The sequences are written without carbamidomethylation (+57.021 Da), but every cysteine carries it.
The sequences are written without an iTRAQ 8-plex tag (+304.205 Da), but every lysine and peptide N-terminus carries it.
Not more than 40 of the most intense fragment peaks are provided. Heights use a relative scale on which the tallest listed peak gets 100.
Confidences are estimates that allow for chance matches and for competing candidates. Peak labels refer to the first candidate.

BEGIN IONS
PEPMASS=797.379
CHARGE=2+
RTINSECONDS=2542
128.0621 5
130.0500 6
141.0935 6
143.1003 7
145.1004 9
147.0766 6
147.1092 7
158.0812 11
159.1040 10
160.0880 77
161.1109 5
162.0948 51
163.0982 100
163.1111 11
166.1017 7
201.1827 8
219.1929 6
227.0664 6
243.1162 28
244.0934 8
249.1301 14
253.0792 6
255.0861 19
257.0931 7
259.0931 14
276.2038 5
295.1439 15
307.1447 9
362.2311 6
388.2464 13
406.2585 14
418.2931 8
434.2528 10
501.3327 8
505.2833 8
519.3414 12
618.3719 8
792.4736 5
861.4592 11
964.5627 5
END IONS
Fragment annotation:
147.08 → y1
434.25 → b1
505.28 → b2
618.37 → b3
861.46 → b5
130.05 → y1-NH3
244.09 → y2-NH3
406.26 → a1
Candidate: EALQDVEDENQ, 65%
Precursor neutral mass: 1592.743 Da

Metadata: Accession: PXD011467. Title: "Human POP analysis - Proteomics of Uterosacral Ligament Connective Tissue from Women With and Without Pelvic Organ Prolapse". The biological source of the sample is Homo sapiens. Conditions of this sample: material: uterosacral ligament connective tissue. Digested with trypsin. Run on Q Exactive.